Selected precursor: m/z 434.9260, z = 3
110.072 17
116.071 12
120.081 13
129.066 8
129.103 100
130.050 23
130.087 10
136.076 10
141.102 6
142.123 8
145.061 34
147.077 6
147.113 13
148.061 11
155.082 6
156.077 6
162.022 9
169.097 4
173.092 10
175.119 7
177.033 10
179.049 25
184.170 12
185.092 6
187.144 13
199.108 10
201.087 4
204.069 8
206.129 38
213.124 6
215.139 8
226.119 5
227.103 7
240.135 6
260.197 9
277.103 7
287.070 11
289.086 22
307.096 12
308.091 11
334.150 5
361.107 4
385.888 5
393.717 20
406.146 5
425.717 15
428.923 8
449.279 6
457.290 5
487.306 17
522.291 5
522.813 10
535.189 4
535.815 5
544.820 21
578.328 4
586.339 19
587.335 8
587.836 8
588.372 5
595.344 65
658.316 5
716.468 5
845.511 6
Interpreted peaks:
129.103	y1-18
130.087	y1-17
147.113	y1
187.144	a2
215.139	b2
260.197	y2
428.923	p-18(3+)
487.306	y8(2+)
522.291	b9(2+)
535.815	y9-18(2+)
544.820	y9(2+)
586.339	y10-18(2+)
588.372	y5
595.344	y10(2+)
716.468	y6
845.511	y7
Interpretation: ITDKEKAEKLK
Probability correct: 99%
PTMs: none
Formula: C57H103N15O19
Bonds covered: 8 of 10
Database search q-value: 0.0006
Protein's organism: Mus musculus

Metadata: Organism(s): Mus musculus. Protease: none. For these spectra the fragmentation method was HCD.